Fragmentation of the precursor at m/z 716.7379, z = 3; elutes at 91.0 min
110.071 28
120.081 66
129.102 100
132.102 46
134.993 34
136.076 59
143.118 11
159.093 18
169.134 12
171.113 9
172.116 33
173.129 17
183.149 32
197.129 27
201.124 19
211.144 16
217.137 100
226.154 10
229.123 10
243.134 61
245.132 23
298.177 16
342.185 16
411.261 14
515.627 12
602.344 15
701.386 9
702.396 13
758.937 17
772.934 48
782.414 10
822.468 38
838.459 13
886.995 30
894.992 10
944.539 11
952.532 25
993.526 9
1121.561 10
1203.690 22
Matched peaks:
y1 132.102
y6 701.386
y7 838.459
y17++ 952.532
b2 245.132
b3 342.185
b14++ 772.934
b16++ 894.992
b17++ 944.539
y2-H2O 243.134
a2 217.137
internal PLS 298.177
internal LPLS 411.261
imm. H 110.071
Peptide candidates: {"MLPLSLLKTAQNHPMLVEL": "probable"}
Chemical formula: C97H166N24O26S2
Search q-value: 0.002
Protein match: U6 snRNA-associated Sm-like protein LSm4 (LSM4, Q9Y4Z0)
Protein's organism: Homo sapiens

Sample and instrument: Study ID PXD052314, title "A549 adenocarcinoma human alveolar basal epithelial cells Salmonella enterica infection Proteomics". Organisms in this study: Escherichia coli and Homo sapiens. Experimental condition: strain: A549; material: cells. The experiment did not involve protease digestion of the sample. MS2 spectra: HCD, acquired on Orbitrap Exploris 480.